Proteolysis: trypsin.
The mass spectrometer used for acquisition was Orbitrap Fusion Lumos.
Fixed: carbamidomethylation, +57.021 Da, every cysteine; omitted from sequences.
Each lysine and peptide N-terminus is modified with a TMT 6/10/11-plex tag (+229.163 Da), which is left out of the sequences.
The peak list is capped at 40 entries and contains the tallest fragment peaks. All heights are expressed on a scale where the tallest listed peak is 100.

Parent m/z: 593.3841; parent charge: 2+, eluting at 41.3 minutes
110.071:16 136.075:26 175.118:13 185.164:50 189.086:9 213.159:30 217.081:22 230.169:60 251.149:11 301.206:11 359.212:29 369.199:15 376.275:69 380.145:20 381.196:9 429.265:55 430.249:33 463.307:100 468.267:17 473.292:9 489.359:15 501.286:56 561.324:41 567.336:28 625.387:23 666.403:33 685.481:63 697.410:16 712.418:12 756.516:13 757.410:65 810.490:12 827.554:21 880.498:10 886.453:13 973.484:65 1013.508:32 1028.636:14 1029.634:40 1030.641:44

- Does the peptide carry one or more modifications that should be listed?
  The answer is no.

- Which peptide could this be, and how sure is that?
  EAAPVIK (almost certain, 99%)

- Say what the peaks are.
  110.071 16 ?
136.075 26 ?
175.118 13 ?
185.164 50 ?
189.086 9 ?
213.159 30 ?
217.081 22 ?
230.169 60 tag ion
251.149 11 ?
301.206 11 ?
359.212 29 b(1)
369.199 15 ?
376.275 69 y(1)
380.145 20 ?
381.196 9 ?
429.265 55 ?
430.249 33 b(2)
463.307 100 ?
468.267 17 ?
473.292 9 a(3)
489.359 15 y(2)
501.286 56 b(3)
561.324 41 ?
567.336 28 ?
625.387 23 ?
666.403 33 ?
685.481 63 y(4)
697.410 16 b(5)
712.418 12 ?
756.516 13 y(5)
757.410 65 ?
810.490 12 b(6)
827.554 21 y(6)
880.498 10 ?
886.453 13 ?
973.484 65 ?
1013.508 32 ?
1028.636 14 ?
1029.634 40 ?
1030.641 44 ?

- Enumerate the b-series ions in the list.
  b1, b2, b3, b5 and b6.

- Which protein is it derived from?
  ATP-dependent (S)-NAD(P)H-hydrate dehydratase (CARKD, A0ABI7WH67), residues 133 to 139.

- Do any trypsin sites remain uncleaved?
  No, none.